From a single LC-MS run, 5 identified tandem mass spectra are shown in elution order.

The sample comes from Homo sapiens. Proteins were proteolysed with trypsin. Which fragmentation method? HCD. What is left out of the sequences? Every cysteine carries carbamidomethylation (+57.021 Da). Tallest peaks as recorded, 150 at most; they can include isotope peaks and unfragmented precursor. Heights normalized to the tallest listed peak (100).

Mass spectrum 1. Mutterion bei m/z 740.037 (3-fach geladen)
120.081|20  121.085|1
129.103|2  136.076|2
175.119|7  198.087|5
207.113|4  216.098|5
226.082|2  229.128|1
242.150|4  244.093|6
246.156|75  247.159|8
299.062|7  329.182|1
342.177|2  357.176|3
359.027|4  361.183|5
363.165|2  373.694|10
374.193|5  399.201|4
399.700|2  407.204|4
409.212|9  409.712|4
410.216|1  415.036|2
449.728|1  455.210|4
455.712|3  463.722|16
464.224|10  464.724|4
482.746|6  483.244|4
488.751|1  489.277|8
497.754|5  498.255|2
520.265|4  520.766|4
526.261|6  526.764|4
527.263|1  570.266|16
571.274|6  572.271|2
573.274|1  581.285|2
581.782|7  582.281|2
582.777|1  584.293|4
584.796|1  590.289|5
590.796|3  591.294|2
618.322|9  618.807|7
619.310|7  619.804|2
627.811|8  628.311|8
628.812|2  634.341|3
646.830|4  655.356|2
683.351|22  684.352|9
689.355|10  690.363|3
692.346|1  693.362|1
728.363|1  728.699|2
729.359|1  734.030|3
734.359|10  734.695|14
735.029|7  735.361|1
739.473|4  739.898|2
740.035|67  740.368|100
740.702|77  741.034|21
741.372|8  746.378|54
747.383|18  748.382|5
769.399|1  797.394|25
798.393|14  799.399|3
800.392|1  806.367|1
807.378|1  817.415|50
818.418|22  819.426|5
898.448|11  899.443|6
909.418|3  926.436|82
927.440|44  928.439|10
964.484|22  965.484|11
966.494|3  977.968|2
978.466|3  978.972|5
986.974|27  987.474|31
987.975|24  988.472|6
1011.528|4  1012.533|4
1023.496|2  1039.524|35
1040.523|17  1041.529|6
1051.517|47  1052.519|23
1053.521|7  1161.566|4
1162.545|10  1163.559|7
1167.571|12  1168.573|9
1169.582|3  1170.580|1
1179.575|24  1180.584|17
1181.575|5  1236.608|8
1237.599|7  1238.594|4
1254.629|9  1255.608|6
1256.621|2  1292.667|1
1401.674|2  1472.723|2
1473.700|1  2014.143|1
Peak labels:
175.119	y(1) +R
246.156	y(2) +A
361.183	y(3) +D
489.277	y(4) +K
618.322	y(5) +E
689.355	y(6) +A
746.378	y(7) +G
373.694	y(7)^2
817.415	y(8) +A
409.212	y(8)^2
964.484	y(9) +F
482.746	y(9)^2
1051.517	y(10) +S
526.261	y(10)^2
1179.575	y(11) +Q
590.289	y(11)^2
1292.667	y(12) +I
646.830	y(12)^2
407.204	b(3) +RSY
570.266	b(4) +Y
683.351	b(5) +L
342.177	b(5)^2
797.394	b(6) +N
399.201	b(6)^2
926.436	b(7) +E
463.722	b(7)^2
1039.524	b(8) +I
520.265	b(8)^2
1167.571	b(9) +Q
584.293	b(9)^2
627.811	b(10)^2 +S
1401.674	b(11) +F
1472.723	b(12) +A
986.974	b(17)^2
229.128	y(2)-NH3
728.363	y(7)-H2O
729.359	y(7)-NH3
800.392	y(8)-NH3
1161.566	y(11)-H2O
1162.545	y(11)-NH3
581.285	y(11)-H2O^2
581.782	y(11)-NH3^2
978.972	y(17)-H2O^2
909.418	b(7)-NH3
455.210	b(7)-NH3^2
1236.608	b(10)-H2O
618.807	b(10)-H2O^2
977.968	b(17)-H2O^2
978.466	b(17)-NH3^2
655.356	a(5)
769.399	a(6)
1011.528	a(8)
734.030	parent-H2O^3
734.359	parent-NH3^3
740.035	parent^3
198.087	int. QS-H2O
216.098	int. QS
226.082	int. NE-H2O
242.150	int. IQ
244.093	int. NE
329.182	int. IQS
357.176	int. LNE
363.165	int. QSF
120.081	imm(F)
136.076	imm(Y)
121.085	imm(F) isotope
247.159	y(2) isotope
374.193	y(7)^2 isotope
399.700	b(6)^2 isotope
409.712	y(8)^2 isotope
410.216	y(8)^2 2nd isotope
455.712	b(7)-NH3^2 isotope
464.224	b(7)^2 isotope
464.724	b(7)^2 2nd isotope
483.244	y(9)^2 isotope
520.766	b(8)^2 isotope
526.764	y(10)^2 isotope
527.263	y(10)^2 2nd isotope
571.274	b(4) isotope
582.281	y(11)-NH3^2 isotope
584.796	b(9)^2 isotope
590.796	y(11)^2 isotope
591.294	y(11)^2 2nd isotope
619.310	b(10)-H2O^2 isotope
628.311	b(10)^2 isotope
628.812	b(10)^2 2nd isotope
684.352	b(5) isotope
690.363	y(6) isotope
734.695	parent-NH3^3 isotope
735.029	parent-NH3^3 2nd isotope
735.361	parent-NH3^3 3rd isotope
740.368	parent^3 isotope
740.702	parent^3 2nd isotope
741.034	parent^3 3rd isotope
747.383	y(7) isotope
748.382	y(7) 2nd isotope
798.393	b(6) isotope
799.399	b(6) 2nd isotope
818.418	y(8) isotope
819.426	y(8) 2nd isotope
927.440	b(7) isotope
928.439	b(7) 2nd isotope
965.484	y(9) isotope
966.494	y(9) 2nd isotope
987.474	b(17)^2 isotope
987.975	b(17)^2 2nd isotope
988.472	b(17)^2 3rd isotope
1012.533	a(8) isotope
1040.523	b(8) isotope
1041.529	b(8) 2nd isotope
1052.519	y(10) isotope
1053.521	y(10) 2nd isotope
1168.573	b(9) isotope
1169.582	b(9) 2nd isotope
1170.580	b(9) 3rd isotope
1180.584	y(11) isotope
Proposed peptide: RSYYLNEIQSFAGAEKDAR, secure, 99%
Mods: none
Explained intensity: 92%
Backbone bonds with an ion: 16 of 18

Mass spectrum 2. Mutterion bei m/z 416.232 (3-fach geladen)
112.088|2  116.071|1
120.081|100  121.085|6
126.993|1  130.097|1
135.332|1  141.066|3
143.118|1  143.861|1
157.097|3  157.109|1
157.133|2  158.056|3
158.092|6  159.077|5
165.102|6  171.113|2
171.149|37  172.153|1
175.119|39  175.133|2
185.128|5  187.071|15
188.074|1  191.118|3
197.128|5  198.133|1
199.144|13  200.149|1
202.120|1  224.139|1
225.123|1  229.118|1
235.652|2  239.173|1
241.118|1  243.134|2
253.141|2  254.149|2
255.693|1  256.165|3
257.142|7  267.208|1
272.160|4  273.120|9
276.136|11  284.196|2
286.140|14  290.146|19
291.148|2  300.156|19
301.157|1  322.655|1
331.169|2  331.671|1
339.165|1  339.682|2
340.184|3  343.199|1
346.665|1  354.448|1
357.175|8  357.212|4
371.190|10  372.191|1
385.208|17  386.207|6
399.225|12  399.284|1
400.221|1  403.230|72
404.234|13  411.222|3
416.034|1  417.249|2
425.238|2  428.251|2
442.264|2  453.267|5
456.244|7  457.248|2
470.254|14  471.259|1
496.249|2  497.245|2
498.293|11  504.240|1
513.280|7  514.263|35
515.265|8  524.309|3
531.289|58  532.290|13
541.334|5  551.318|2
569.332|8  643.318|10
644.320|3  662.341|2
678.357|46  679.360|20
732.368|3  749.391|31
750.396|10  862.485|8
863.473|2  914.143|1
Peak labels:
175.119	y(1) +R
290.146	y(2) +D
403.230	y(3) +L
202.120	y(3)^2
531.289	y(4) +Q
678.357	y(5) +F
339.682	y(5)^2
749.391	y(6) +A
862.485	y(7) +I
199.144	b(2) +VV
256.165	b(3) +G
385.208	b(4) +E
498.293	b(5) +I
569.332	b(6) +A
157.109	y(1)-H2O
158.092	y(1)-NH3
273.120	y(2)-NH3
513.280	y(4)-H2O
514.263	y(4)-NH3
257.142	y(4)-H2O^2
331.169	y(5)-NH3^2
732.368	y(6)-NH3
551.318	b(6)-H2O
171.149	a(2)
357.212	a(4)
541.334	a(6)
157.097	int. VG
157.133	int. IA-CO
159.077	int. GE-CO
185.128	int. IA
187.071	int. GE
225.123	int. EI-H2O
229.118	int. LD
243.134	int. EI
276.136	int. FQ
286.140	int. VGE
300.156	int. GEI
357.175	int. QLD
371.190	int. GEIA
399.225	int. VGEI
112.088	imm(R-NH3)
120.081	imm(F)
121.085	imm(F) isotope
172.153	a(2) isotope
188.074	int. GE isotope
200.149	b(2) isotope
291.148	y(2) isotope
301.157	int. GEI isotope
331.671	y(5)-NH3^2 isotope
372.191	int. GEIA isotope
404.234	y(3) isotope
515.265	y(4)-NH3 isotope
532.290	y(4) isotope
679.360	y(5) isotope
750.396	y(6) isotope
Proposed peptide: VVGEIAFQLDR, secure, 99%
Mods: none
Explained intensity: 85%
Backbone bonds with an ion: 9 of 10

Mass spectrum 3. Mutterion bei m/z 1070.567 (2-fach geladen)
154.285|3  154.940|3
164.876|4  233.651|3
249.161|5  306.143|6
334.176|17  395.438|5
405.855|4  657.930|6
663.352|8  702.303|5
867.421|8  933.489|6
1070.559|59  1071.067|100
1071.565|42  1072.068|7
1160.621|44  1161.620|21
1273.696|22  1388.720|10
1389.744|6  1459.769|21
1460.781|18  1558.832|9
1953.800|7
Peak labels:
1160.621	y(10)
1273.696	y(11) +I
1388.720	y(12) +N(deam)
1459.769	y(13) +A
1558.832	y(14) +V
334.176	b(3) +LYG
867.421	b(8)
663.352	b(6)-H2O
249.161	a(2)
1070.559	parent^2
306.143	int. GFT
1071.067	parent^2 isotope
1071.565	parent^2 2nd isotope
1072.068	parent^2 3rd isotope
1161.620	y(10) isotope
1460.781	y(13) isotope
Proposed peptide: LYGFTVAN(deam)IPEKIEQTSTK, probable, 90%
Mods: deamidation on N8
Explained intensity: 88%
Backbone bonds with an ion: 6 of 18

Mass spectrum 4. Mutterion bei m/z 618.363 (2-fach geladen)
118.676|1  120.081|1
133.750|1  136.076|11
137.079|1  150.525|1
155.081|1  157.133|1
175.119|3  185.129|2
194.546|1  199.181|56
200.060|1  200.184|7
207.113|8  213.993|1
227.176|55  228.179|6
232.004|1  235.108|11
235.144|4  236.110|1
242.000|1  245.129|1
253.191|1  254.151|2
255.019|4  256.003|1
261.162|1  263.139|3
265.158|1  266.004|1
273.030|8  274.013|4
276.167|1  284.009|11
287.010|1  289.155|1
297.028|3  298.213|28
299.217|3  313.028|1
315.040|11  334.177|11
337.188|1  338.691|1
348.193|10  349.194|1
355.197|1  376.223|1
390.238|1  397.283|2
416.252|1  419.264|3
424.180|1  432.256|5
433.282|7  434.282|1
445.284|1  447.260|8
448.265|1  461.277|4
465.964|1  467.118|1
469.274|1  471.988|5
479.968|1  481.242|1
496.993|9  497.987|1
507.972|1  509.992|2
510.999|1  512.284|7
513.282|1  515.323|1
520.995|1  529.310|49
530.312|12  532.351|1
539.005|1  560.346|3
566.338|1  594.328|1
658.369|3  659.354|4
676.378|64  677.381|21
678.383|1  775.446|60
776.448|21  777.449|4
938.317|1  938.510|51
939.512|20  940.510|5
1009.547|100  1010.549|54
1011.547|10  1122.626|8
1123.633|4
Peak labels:
175.119	y(1) +R
276.167	y(2) +T
432.256	y(4) +GV
529.310	y(5) +P
265.158	y(5)^2
676.378	y(6) +F
338.691	y(6)^2
775.446	y(7) +V
938.510	y(8) +Y
1009.547	y(9) +A
1122.626	y(10) +L
227.176	b(2) +IL
298.213	b(3) +A
461.277	b(4) +Y
560.346	b(5) +V
512.284	y(5)-NH3
658.369	y(6)-H2O
659.354	y(6)-NH3
199.181	a(2)
433.282	a(4)
532.351	a(5)
155.081	int. PG
157.133	int. LA-CO
185.129	int. LA
207.113	int. AY-CO
235.108	int. AY
235.144	int. YV-CO
245.129	int. FP
254.151	int. PGV
263.139	int. YV
334.177	int. AYV
348.193	int. LAY
355.197	int. PGVT
447.260	int. LAYV
481.242	int. AYVF
120.081	imm(F)
136.076	imm(Y)
137.079	imm(Y) isotope
200.184	a(2) isotope
228.179	b(2) isotope
236.110	int. AY isotope
299.217	b(3) isotope
349.194	int. LAY isotope
434.282	a(4) isotope
448.265	int. LAYV isotope
530.312	y(5) isotope
677.381	y(6) isotope
678.383	y(6) 2nd isotope
776.448	y(7) isotope
777.449	y(7) 2nd isotope
939.512	y(8) isotope
940.510	y(8) 2nd isotope
1010.549	y(9) isotope
1011.547	y(9) 2nd isotope
1123.633	y(10) isotope
Proposed peptide: ILAYVFPGVTR, secure, 99%
Mods: none
Explained intensity: 89%
Backbone bonds with an ion: 9 of 10

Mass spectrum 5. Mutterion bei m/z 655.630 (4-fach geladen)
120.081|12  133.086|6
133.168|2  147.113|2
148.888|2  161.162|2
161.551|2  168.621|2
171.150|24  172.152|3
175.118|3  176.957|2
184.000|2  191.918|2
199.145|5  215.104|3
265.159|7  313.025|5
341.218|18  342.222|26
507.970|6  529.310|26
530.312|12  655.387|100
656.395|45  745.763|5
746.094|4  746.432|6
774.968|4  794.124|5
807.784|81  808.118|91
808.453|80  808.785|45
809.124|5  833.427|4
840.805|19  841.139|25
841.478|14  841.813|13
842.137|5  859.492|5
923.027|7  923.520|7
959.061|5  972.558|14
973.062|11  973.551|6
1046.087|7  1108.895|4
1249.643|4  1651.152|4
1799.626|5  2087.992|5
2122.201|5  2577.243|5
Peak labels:
175.118	y(1) +R
529.310	y(5)
265.159	y(5)^2
2122.201	y(18)
745.763	y(19)^3 +I
807.784	y(21)^3 +GE
840.805	y(22)^3 +V
199.145	b(2) +VV
923.027	b(16)^2
972.558	b(17)^2 +V
1046.087	b(18)^2 +F
171.150	a(2)
120.081	imm(F)
172.152	a(2) isotope
530.312	y(5) isotope
746.094	y(19)^3 isotope
746.432	y(19)^3 2nd isotope
808.118	y(21)^3 isotope
808.453	y(21)^3 2nd isotope
808.785	y(21)^3 3rd isotope
841.139	y(22)^3 isotope
841.478	y(22)^3 2nd isotope
841.813	y(22)^3 3rd isotope
973.062	b(17)^2 isotope
Proposed peptide: VVGEIAFQLDRRILAYVFPGVTR, probable, 90%
Mods: none
Explained intensity: 63%
Backbone bonds with an ion: 8 of 22